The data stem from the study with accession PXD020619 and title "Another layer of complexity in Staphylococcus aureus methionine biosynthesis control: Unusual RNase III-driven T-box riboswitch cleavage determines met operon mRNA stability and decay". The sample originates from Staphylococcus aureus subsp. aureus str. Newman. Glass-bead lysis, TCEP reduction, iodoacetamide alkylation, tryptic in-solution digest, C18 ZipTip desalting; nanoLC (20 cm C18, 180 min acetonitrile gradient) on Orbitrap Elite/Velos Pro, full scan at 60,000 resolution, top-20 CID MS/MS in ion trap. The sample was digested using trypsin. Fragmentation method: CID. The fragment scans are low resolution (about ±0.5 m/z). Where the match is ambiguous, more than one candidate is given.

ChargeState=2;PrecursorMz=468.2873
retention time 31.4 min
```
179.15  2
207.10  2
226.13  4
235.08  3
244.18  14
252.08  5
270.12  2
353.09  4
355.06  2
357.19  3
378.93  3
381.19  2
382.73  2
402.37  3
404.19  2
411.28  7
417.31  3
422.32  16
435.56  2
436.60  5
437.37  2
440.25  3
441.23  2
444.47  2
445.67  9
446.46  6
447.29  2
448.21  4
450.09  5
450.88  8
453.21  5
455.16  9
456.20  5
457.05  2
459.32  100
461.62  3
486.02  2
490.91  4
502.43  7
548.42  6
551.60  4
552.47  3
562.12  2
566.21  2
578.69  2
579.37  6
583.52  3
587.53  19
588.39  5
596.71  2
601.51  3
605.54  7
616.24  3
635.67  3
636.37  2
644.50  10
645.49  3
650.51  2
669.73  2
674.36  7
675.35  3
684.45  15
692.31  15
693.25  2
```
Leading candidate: (cam)-GHTLLIPK
Assignment confidence: 70%
Measured neutral mass: 934.560 Da
Assigned peaks:
```
179.15  2 "?"
207.10  2 "?"
226.13  4 "y2-H2O"
235.08  3 "?"
244.18  14 "y2"
252.08  5 "b2"
270.12  2 "?"
353.09  4 "b3"
355.06  2 "?"
357.19  3 "y3"
378.93  3 "?"
381.19  2 "?"
382.73  2 "?"
402.37  3 "?"
404.19  2 "?"
411.28  7 "?"
417.31  3 "?"
422.32  16 "?"
435.56  2 "?"
436.60  5 "?"
437.37  2 "?"
440.25  3 "?"
441.23  2 "?"
444.47  2 "?"
445.67  9 "?"
446.46  6 "?"
447.29  2 "?"
448.21  4 "b4-H2O"
450.09  5 "?"
450.88  8 "?"
453.21  5 "?"
455.16  9 "?"
456.20  5 "?"
457.05  2 "?"
459.32  100 "parent-H2O++"
461.62  3 "?"
486.02  2 "?"
490.91  4 "?"
502.43  7 "?"
548.42  6 "?"
551.60  4 "?"
552.47  3 "?"
562.12  2 "?"
566.21  2 "?"
578.69  2 "?"
579.37  6 "b5"
583.52  3 "?"
587.53  19 "?"
588.39  5 "?"
596.71  2 "?"
601.51  3 "?"
605.54  7 "?"
616.24  3 "?"
635.67  3 "?"
636.37  2 "?"
644.50  10 "?"
645.49  3 "?"
650.51  2 "?"
669.73  2 "?"
674.36  7 "b6-H2O"
675.35  3 "b6-H2O 13C"
684.45  15 "y6"
692.31  15 "b6"
693.25  2 "b6 13C"
```